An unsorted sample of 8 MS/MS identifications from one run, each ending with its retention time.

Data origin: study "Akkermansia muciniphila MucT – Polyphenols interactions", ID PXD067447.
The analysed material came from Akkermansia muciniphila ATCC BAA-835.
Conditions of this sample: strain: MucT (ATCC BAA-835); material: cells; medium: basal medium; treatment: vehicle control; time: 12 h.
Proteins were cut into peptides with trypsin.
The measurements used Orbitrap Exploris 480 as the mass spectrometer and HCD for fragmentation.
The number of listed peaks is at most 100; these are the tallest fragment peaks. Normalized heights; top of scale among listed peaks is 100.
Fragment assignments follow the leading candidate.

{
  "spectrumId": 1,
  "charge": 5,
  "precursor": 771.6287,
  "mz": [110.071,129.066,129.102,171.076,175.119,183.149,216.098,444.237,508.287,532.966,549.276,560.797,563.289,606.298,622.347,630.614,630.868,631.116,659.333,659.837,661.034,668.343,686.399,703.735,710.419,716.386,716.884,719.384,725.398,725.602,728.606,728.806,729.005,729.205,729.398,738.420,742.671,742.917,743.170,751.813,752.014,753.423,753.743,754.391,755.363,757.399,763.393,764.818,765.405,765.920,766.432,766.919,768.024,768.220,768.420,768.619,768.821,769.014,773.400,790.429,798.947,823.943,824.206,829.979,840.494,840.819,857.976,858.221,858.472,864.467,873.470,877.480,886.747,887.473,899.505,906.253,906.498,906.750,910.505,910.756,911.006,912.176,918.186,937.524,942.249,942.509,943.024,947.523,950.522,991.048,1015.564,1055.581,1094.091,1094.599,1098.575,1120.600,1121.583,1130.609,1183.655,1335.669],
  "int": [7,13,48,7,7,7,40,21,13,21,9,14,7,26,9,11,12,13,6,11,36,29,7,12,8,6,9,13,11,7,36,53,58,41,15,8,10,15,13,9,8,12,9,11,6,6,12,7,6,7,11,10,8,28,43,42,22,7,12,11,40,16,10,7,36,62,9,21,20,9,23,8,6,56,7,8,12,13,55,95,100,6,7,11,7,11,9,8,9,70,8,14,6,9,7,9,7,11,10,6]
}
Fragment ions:
175.119	y1
549.276	y4
606.298	y5
719.384	y6
790.429	y7
887.473	y8
444.237	y8^2
1015.564	y9
508.287	y9^2
1130.609	y10
622.347	y11^2
686.399	y12^2
798.947	y14^2
532.966	y14^3
942.509	y17^2
991.048	y18^2
661.034	y18^3
703.735	y19^3
840.494	y23^3
912.176	y25^3
950.522	y26^3
728.606	y32^5
216.098	b2
563.289	b5
877.480	b7
1120.600	b9
560.797	b9^2
1335.669	b11
668.343	b11^2
716.884	b12^2
773.400	b13^2
823.943	b14^2
873.470	b15^2
937.524	b16^2
753.423	b20^3
659.333	b11-H2O^2
659.837	b11-NH3^2
864.467	b15-H2O^2
768.024	p-H2O^5
768.220	p-NH3^5
710.419	int. PQKLDK
110.071	imm. H
728.806	y32^5 13C
729.005	y32^5 13C2
729.205	y32^5 13C3
768.420	p-NH3^5 13C
768.619	p-NH3^5 13C2
768.821	p-NH3^5 13C3
ID: TNPLHKWKDSQPLTVKPSSLPQKLDKPALGPNYR, probability 99%
tR = 23.5 min

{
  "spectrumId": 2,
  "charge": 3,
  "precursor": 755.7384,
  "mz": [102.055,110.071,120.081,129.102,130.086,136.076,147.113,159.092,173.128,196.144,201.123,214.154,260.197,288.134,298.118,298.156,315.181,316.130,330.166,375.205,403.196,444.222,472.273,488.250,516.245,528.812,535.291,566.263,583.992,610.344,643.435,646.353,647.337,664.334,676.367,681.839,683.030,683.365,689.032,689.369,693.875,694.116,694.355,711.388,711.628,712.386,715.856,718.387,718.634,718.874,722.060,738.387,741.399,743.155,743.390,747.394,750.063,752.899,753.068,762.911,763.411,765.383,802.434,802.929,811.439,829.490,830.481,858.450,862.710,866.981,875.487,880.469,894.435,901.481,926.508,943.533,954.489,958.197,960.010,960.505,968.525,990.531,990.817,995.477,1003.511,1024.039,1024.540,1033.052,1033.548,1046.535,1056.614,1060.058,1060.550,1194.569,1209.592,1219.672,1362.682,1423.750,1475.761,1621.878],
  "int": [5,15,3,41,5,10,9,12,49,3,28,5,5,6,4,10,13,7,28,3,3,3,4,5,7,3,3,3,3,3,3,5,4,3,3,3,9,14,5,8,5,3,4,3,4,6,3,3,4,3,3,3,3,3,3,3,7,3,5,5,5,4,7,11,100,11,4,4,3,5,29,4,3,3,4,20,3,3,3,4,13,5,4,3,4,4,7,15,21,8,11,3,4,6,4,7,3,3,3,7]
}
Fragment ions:
147.113	y1
260.197	y2
829.490	y7
943.533	y8
472.273	y8^2
1056.614	y9
528.812	y9^2
1219.672	y10
610.344	y10^2
712.386	y12^2
762.911	y13^2
1621.878	y14
811.439	y14^2
875.487	y15^2
968.525	y16^2
1033.052	y17^2
689.032	y17^3
722.060	y18^3
201.123	b2
330.166	b3
516.245	b4
741.399	b6
1046.535	b9
1209.592	b10
718.874	b12^2
1003.511	b17^2
1060.058	b18^2
129.102	y1-H2O
130.086	y1-NH3
926.508	y8-NH3
802.434	y14-H2O^2
802.929	y14-NH3^2
866.981	y15-NH3^2
960.010	y16-NH3^2
1024.039	y17-H2O^2
1024.540	y17-NH3^2
173.128	a2
488.250	a4
750.063	p-NH3^3
288.134	int. EW-CO
298.118	int. EW-H2O
315.181	int. WK
316.130	int. EW
403.196	int. PTGF
444.222	int. EWK
566.263	int. PTGFY
102.055	imm. E
120.081	imm. F
136.076	imm. Y
159.092	imm. W
689.369	y17^3 13C
763.411	y13^2 13C
960.505	y16-NH3^2 13C
1033.548	y17^2 13C
1060.550	b18^2 13C
ID: TVEWKPTGFYLNGERVQLK, probability 99%
tR = 31.3 min

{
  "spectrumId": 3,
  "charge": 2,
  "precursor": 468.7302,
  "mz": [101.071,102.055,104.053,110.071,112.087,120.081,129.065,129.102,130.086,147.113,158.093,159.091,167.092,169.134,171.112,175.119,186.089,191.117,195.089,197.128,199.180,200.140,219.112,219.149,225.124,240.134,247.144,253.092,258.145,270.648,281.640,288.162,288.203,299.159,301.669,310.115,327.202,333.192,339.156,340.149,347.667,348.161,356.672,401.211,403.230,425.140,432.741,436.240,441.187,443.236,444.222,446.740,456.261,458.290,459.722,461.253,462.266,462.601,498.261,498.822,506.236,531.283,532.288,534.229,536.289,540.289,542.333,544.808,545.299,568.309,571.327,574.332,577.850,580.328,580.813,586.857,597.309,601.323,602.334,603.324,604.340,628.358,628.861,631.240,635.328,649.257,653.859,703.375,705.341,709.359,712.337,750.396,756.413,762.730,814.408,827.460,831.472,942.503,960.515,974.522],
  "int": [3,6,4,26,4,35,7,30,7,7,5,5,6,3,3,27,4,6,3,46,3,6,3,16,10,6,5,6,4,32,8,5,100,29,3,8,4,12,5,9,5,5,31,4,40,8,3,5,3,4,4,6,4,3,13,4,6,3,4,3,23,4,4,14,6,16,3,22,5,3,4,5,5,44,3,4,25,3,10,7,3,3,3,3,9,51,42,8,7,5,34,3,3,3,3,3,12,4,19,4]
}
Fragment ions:
175.119	y1
288.203	y2
403.230	y3
540.289	y4
270.648	y4^2
597.309	y5
299.159	y5^2
712.337	y6
356.672	y6^2
225.124	b2
340.149	b3
534.229	b5
649.257	b6
158.093	y1-NH3
347.667	y6-H2O^2
348.161	y6-NH3^2
631.240	b6-H2O
197.128	a2
506.236	a5
459.722	p-H2O^2
167.092	int. GH-CO
195.089	int. GH
253.092	int. HD
310.115	int. DGH
425.140	int. DGHD
101.071	imm. Q
110.071	imm. H
112.087	imm. R-NH3
ID: (pyro)-QIDGHDIR, probability 99%
Probably co-isolated: VFAKEKEIQWK, charge 3, m/z 469.27; its peaks: y1 147.113, b2 247.144, y2 333.192, y3 461.253, y4 574.332, y5 703.375, y6 831.472, y7 960.515
tR = 17.0 min

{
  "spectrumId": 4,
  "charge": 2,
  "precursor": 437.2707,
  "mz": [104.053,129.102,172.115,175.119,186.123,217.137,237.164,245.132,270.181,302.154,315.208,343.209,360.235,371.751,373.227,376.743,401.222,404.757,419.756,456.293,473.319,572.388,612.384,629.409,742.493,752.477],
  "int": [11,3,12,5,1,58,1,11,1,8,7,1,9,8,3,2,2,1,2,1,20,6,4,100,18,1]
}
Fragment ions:
175.119	y1
360.235	y3
473.319	y4
237.164	y4^2
572.388	y5
629.409	y6
315.208	y6^2
742.493	y7
371.751	y7^2
245.132	b2
302.154	b3
401.222	b4
343.209	y3-NH3
456.293	y4-NH3
612.384	y6-NH3
217.137	a2
373.227	a4
186.123	int. GK
270.181	int. IGV
104.053	imm. M
ID: MIGVIGKR, probability 99%
tR = 13.7 min

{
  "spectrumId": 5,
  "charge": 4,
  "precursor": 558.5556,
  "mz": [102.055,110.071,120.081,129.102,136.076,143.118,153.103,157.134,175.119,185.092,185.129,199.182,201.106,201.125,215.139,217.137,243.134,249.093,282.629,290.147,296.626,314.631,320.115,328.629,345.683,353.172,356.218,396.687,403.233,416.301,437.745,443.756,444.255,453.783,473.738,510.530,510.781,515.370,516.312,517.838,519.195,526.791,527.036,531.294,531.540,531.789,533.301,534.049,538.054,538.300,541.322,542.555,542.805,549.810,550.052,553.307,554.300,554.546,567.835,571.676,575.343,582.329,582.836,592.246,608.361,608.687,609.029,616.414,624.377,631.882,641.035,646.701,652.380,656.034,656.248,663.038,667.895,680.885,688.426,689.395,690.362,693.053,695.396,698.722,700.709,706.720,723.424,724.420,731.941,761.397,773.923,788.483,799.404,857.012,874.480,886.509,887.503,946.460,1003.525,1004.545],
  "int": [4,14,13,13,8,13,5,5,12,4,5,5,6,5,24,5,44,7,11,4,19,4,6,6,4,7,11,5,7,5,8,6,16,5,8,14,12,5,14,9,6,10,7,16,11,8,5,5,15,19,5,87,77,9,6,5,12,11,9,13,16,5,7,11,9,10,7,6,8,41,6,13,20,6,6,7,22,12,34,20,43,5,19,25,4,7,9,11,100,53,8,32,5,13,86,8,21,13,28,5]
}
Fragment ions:
416.301	y3
515.370	y4
616.414	y5
575.343	y9^2
631.882	y10^2
688.426	y11^2
731.941	y12^2
788.483	y13^2
857.012	y14^2
571.676	y14^3
652.380	y16^3
695.396	y17^3
519.195	b4
656.248	b5
328.629	b5^2
129.102	y1-H2O
723.424	y12-NH3^2
592.246	b5-CH4SO
320.115	b5-NH3^2
799.404	b13-H2O^2
249.093	a2
542.555	p-CH4SO^4
554.300	p-NH3^4
102.055	imm. E
110.071	imm. H
136.076	imm. Y
542.805	p-CH4SO^4 13C
554.546	p-NH3^4 13C
ID: M(ox)ENQHLSLLDRVYTVLRK, probability 99%
tR = 34.3 min

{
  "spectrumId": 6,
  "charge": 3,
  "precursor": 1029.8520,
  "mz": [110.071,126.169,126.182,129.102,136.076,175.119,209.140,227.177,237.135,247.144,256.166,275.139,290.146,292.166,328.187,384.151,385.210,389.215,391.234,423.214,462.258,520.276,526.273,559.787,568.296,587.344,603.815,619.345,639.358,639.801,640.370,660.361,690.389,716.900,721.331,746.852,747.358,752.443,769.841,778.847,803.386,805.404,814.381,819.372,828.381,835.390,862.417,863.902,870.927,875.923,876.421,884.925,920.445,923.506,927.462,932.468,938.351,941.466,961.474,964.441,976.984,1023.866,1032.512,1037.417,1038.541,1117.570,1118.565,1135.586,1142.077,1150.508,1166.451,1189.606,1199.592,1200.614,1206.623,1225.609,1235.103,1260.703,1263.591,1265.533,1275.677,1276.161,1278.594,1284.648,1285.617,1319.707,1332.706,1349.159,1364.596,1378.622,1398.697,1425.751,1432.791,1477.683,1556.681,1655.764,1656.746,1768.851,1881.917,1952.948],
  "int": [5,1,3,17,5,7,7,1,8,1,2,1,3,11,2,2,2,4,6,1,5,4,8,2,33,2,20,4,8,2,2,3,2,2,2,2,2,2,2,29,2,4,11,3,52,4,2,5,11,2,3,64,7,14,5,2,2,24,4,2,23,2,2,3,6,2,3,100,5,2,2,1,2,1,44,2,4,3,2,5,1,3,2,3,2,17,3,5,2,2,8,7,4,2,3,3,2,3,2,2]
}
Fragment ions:
175.119	y1
290.146	y2
389.215	y3
526.273	y4
639.358	y5
752.443	y6
923.506	y8
462.258	y8^2
1038.541	y9
1135.586	y10
568.296	y10^2
1206.623	y11
603.815	y11^2
1319.707	y12
660.361	y12^2
1432.791	y13
716.900	y13^2
1142.077	y20^2
1199.592	y21^2
1235.103	y22^2
1284.648	y23^2
1349.159	y24^2
1398.697	y25^2
292.166	b2
391.234	b3
520.276	b4
619.345	b5
690.389	b6
805.404	b7
1278.594	b11
639.801	b11^2
721.331	b12^2
1556.681	b13
778.847	b13^2
1655.764	b14
828.381	b14^2
1768.851	b15
884.925	b15^2
1881.917	b16
941.466	b16^2
1952.948	b17
976.984	b17^2
1117.570	y10-H2O
1118.565	y10-NH3
559.787	y10-NH3^2
1189.606	y11-NH3
275.139	b2-NH3
769.841	b13-H2O^2
819.372	b14-H2O^2
875.923	b15-H2O^2
932.468	b16-H2O^2
209.140	int. HV-CO
227.177	int. LI
237.135	int. HV
328.187	int. VEV
384.151	int. PDGN
110.071	imm. H
136.076	imm. Y
876.421	b15-H2O^2 13C
ID: YKVEVADSRDDYDVLIAPDGNILHVDR, probability 99%
tR = 31.7 min

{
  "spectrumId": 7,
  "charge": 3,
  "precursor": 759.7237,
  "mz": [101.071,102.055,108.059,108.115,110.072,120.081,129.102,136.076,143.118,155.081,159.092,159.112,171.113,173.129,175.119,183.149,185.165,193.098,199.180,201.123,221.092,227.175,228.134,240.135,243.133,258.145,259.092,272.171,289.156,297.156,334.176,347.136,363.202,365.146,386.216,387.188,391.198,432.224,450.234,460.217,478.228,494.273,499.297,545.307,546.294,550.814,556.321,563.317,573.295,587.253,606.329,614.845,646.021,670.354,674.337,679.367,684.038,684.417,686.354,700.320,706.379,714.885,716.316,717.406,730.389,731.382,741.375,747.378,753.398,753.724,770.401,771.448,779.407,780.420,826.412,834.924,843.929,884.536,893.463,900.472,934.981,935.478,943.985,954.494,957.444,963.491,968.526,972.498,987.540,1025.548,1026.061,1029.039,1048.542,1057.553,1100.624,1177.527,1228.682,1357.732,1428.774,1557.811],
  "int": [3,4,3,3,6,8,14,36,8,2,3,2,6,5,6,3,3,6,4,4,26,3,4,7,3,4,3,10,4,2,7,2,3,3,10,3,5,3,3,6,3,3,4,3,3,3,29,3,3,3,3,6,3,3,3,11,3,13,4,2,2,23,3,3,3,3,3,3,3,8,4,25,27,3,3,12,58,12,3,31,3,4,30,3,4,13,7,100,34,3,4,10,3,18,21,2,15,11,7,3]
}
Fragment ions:
175.119	y1
272.171	y2
386.216	y3
499.297	y4
556.321	y5
684.417	y6
771.448	y7
884.536	y8
987.540	y9
494.273	y9^2
1100.624	y10
550.814	y10^2
1228.682	y11
614.845	y11^2
1357.732	y12
679.367	y12^2
1428.774	y13
714.885	y13^2
1557.811	y14
779.407	y14^2
843.929	y15^2
900.472	y16^2
943.985	y17^2
972.498	y18^2
1029.039	y19^2
1057.553	y20^2
221.092	b2
334.176	b3
391.198	b4
478.228	b5
1177.527	b11
606.329	y11-NH3^2
770.401	y14-H2O^2
834.924	y15-H2O^2
934.981	y17-H2O^2
935.478	y17-NH3^2
963.491	y18-H2O^2
1048.542	y20-H2O^2
460.217	b5-H2O
193.098	a2
363.202	a4
450.234	a5
753.724	p-H2O^3
143.118	int. GI-CO
171.113	int. GI
173.129	int. SI-CO
201.123	int. SI
228.134	int. IN
240.135	int. IGS-H2O
243.133	int. IE
258.145	int. IGS
259.092	int. EE
387.188	int. GSIE
432.224	int. CLSK
101.071	imm. Q
102.055	imm. E
136.076	imm. Y
ID: YGIGSIEEAEQLCLSKGINPR, probability 99%
tR = 40.4 min

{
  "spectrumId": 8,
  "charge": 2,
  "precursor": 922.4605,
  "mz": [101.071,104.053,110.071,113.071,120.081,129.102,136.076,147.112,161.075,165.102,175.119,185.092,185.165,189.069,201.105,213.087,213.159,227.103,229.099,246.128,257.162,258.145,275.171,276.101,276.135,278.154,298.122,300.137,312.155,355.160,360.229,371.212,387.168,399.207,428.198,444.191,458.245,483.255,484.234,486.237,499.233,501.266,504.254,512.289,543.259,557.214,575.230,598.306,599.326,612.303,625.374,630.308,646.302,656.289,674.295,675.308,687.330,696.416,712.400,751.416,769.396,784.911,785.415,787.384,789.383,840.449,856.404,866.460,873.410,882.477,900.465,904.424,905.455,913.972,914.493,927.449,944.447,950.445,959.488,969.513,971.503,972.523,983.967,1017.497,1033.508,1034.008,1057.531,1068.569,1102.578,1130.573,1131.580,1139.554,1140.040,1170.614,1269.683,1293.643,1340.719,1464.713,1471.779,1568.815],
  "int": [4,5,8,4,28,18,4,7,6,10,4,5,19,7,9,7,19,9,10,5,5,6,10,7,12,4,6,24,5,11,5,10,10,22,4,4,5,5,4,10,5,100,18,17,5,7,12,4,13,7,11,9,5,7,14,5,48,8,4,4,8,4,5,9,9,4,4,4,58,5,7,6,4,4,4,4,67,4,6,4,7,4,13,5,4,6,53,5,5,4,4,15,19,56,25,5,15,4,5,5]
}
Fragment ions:
147.112	y1
275.171	y2
501.266	y4
630.308	y5
687.330	y6
873.410	y7
944.447	y8
1057.531	y9
1170.614	y10
1269.683	y11
1340.719	y12
1568.815	y14
784.911	y14^2
189.069	b2
276.101	b3
575.230	b6
674.295	b7
787.384	b8
900.465	b9
971.503	b10
129.102	y1-H2O
257.162	y2-H2O
258.145	y2-NH3
483.255	y4-H2O
484.234	y4-NH3
612.303	y5-H2O
656.289	b7-H2O
161.075	a2
646.302	a7
185.092	int. SP
201.105	int. PM-CO
227.103	int. EP
229.099	int. PM
300.137	int. PMA
355.160	int. PEQ
387.168	int. SPMA
399.207	int. PMAV
512.289	int. PMAVL
625.374	int. PMAVLL
101.071	imm. Q
104.053	imm. M
785.415	y14^2 13C
ID: GMSPMAVLLAWGEPEQK, probability 99%
Probably co-isolated: VIFQPDVPEYFHYILDGVEPEMK, charge 3, m/z 922.46; its peaks: b2 213.159, y2 278.154, b3 360.229, y7 789.383, y9 1017.497, y10 1130.573, y11 1293.643
tR = 52.3 min